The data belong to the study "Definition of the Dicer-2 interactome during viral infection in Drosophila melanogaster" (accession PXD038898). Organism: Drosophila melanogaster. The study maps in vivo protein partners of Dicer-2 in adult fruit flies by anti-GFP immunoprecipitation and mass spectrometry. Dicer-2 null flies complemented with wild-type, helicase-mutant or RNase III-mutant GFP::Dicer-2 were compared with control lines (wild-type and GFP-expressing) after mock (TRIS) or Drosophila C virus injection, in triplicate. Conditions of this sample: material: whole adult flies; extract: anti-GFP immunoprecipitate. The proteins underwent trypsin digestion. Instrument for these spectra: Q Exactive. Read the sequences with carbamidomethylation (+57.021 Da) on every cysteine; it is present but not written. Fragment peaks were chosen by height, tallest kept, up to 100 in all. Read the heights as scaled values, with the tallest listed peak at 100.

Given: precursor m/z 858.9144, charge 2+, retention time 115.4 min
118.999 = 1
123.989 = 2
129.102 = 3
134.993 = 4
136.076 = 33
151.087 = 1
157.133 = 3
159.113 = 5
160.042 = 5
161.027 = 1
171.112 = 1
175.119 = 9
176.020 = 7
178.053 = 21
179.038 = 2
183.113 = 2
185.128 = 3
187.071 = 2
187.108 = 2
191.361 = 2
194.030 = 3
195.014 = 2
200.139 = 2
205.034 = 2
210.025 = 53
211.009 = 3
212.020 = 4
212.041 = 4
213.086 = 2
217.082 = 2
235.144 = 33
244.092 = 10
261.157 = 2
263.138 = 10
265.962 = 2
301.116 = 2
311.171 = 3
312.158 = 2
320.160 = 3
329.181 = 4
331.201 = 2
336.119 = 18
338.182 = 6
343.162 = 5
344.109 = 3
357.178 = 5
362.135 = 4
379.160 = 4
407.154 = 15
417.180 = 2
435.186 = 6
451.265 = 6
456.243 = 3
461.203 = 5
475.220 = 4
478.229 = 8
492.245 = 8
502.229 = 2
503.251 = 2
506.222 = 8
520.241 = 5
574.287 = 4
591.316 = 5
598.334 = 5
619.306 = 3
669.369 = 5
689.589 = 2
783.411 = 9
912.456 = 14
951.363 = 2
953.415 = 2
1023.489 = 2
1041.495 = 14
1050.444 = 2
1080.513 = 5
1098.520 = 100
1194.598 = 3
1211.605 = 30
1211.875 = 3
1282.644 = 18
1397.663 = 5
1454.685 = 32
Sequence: VYGDAIGEENAFLYR
ID confidence: 99%
Chemical formula: C78H113N19O25
Calculated mass: 1715.8155 Da
Precursor error: -0.7 ppm
Matched intensity: 67%
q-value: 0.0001
Source protein: Phosphate carrier protein, mitochondrial (Mpcp1, Q7JUS9)
Organism: Drosophila melanogaster
Assigned peaks:
136.076	immonium Y
157.133	int(AI-CO)
171.112	int(IG)
175.119	y1
185.128	int(AI)
187.071	int(DA)
235.144	a2
244.092	int(EN)
261.157	int(FL)
263.138	b2
320.160	b3
336.119	int(YGD)
338.182	y2
357.178	int(GDAI)
407.154	int(YGDA)
417.180	b4-H2O
435.186	b4
451.265	y3
478.229	a5
506.222	b5
591.316	a6
598.334	y4
619.306	b6
669.369	y5
783.411	y6
912.456	y7
1023.489	y8-H2O
1041.495	y8
1080.513	y9-H2O
1098.520	y9
1211.605	y10
1282.644	y11
1397.663	y12
1454.685	y13